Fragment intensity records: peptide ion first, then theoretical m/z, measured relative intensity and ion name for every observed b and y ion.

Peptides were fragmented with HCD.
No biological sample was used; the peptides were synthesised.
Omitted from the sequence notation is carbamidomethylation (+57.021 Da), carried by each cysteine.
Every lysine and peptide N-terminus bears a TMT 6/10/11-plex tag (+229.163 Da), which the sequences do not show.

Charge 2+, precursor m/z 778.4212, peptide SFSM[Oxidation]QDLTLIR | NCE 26
BEGIN PEAKS
175.119 43.0 = y1
288.203 5.0 = y2
317.202 21.0 = b1
401.287 5.0 = y3
464.271 15.0 = b2
502.335 7.0 = y4
551.303 9.0 = b3
615.419 100.0 = y5
698.338 5.0 = b4
730.446 6.0 = y6
826.397 3.0 = b5
858.504 8.0 = y7
941.424 48.0 = b6
1005.540 3.0 = y8
1054.508 6.0 = b7
1092.572 8.0 = y9
1155.555 11.0 = b8
1239.640 9.0 = y10
1268.639 8.0 = b9
1381.724 15.0 = b10
END PEAKS

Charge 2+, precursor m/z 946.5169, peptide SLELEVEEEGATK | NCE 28
BEGIN PEAKS
317.202 28.0 = b1
376.276 57.0 = y1
430.286 32.0 = b2
477.323 44.0 = y2
548.361 17.0 = y3
559.329 80.0 = b3
605.382 77.0 = y4
672.413 45.0 = b4
734.425 48.0 = y5
801.456 100.0 = b5
863.467 44.0 = y6
900.524 63.0 = b6
992.510 63.0 = y7
1029.567 45.0 = b7
1091.578 55.0 = y8
1158.609 31.0 = b8
1220.621 42.0 = y9
1287.652 39.0 = b9
1333.705 41.0 = y10
1344.673 14.0 = b10
1415.710 12.0 = b11
1462.747 24.0 = y11
1516.758 11.0 = b12
1575.832 16.0 = y12
END PEAKS

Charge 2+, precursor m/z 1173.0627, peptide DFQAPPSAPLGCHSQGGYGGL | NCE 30
BEGIN PEAKS
345.197 17.0 = b1
409.208 1.0 = y4
492.266 11.0 = b2
523.251 2.0 = y6
620.324 51.0 = b3
651.310 3.0 = y7
691.361 100.0 = b4
738.342 4.0 = y8
788.414 12.0 = b5
804.396 9.0 = b13^2
827.886 3.0 = y17^2
847.912 13.0 = b14^2
875.401 11.0 = y9
911.941 13.0 = b15^2
940.452 11.0 = b16^2
968.962 14.0 = b17^2
972.499 10.0 = b7
1035.431 4.0 = y10
1043.536 31.0 = b8
1050.494 14.0 = b18^2
1079.005 10.0 = b19^2
1092.453 9.0 = y11
1107.515 8.0 = b20^2
1140.589 2.0 = b9
1253.673 6.0 = b10
1302.590 24.0 = y13
1310.694 2.0 = b11
1373.627 5.0 = y14
1460.659 3.0 = y15
1470.725 5.0 = b12
1557.711 4.0 = y16
1607.784 2.0 = b13
1654.764 21.0 = y17
1725.801 2.0 = y18
END PEAKS

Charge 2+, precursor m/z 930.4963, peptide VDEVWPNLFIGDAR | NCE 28
BEGIN PEAKS
175.119 6.0 = y1
246.156 100.0 = y2
329.239 17.0 = b1
361.183 2.0 = y3
418.204 5.0 = y4
444.266 35.0 = b2
531.289 3.0 = y5
573.308 20.0 = b3
672.377 27.0 = b4
678.357 4.0 = y6
791.441 1.0 = y7
858.456 33.0 = b5
905.484 1.0 = y8
955.509 1.0 = b6
1002.537 21.0 = y9
1069.552 2.0 = b7
1182.636 3.0 = b8
1188.616 8.0 = y10
1287.684 4.0 = y11
1329.704 2.0 = b9
1416.727 4.0 = y12
1531.754 2.0 = y13
1614.837 6.0 = b12
END PEAKS

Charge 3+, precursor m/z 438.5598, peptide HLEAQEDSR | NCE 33
BEGIN PEAKS
175.119 10.0 = y1
184.118 10.0 = b1^2
240.660 13.0 = b2^2
262.151 70.0 = y2
305.182 50.0 = b3^2
317.643 2.0 = y5^2
340.700 20.0 = b4^2
367.229 100.0 = b1
377.178 18.0 = y3
404.729 4.0 = b5^2
469.251 2.0 = b6^2
480.313 31.0 = b2
506.221 31.0 = y4
526.764 1.0 = b7^2
609.356 28.0 = b3
634.279 22.0 = y5
680.393 17.0 = b4
705.316 32.0 = y6
808.451 2.0 = b5
834.359 7.0 = y7
END PEAKS

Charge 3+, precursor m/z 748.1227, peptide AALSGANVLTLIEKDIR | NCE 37
BEGIN PEAKS
175.119 14.0 = y1
288.203 100.0 = y2
301.207 11.0 = b1
372.244 14.0 = b2
380.748 3.0 = y4^2
403.230 2.0 = y3
445.269 1.0 = y5^2
485.328 11.0 = b3
501.811 1.0 = y6^2
558.353 2.0 = y7^2
572.361 8.0 = b4
608.877 4.0 = y8^2
629.382 10.0 = b5
665.419 3.0 = y9^2
700.419 13.0 = b6
714.953 2.0 = y10^2
760.488 4.0 = y4
771.974 1.0 = y11^2
807.493 1.0 = y12^2
814.462 27.0 = b7
836.004 2.0 = y13^2
879.520 5.0 = y14^2
889.530 5.0 = y5
913.530 10.0 = b8
920.569 2.0 = b14^2
936.062 3.0 = y15^2
971.580 3.0 = y16^2
978.083 43.0 = b15^2
1002.615 7.0 = y6
1026.615 3.0 = b9
1034.625 4.0 = b16^2
1115.699 5.0 = y7
1127.662 2.0 = b10
1216.746 8.0 = y8
1329.830 5.0 = y9
END PEAKS

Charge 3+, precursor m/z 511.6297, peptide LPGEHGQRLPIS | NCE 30
BEGIN PEAKS
106.050 15.5 = y1
110.071 67.2 = imm. H
219.134 1.7 = y2
316.187 20.7 = y3
343.254 32.7 = b1
382.219 67.2 = b5^2
410.729 22.4 = b6^2
429.271 3.4 = y4
454.259 65.5 = y8^2
474.759 6.9 = b7^2
497.328 22.4 = b3
552.809 34.5 = b8^2
585.372 6.9 = y5
595.817 19.0 = y11^2
609.351 77.6 = b9^2
626.371 100.0 = b4
657.878 6.9 = b10^2
713.430 13.8 = y6
714.420 31.0 = b11^2
770.452 77.6 = y7
907.511 3.4 = y8
END PEAKS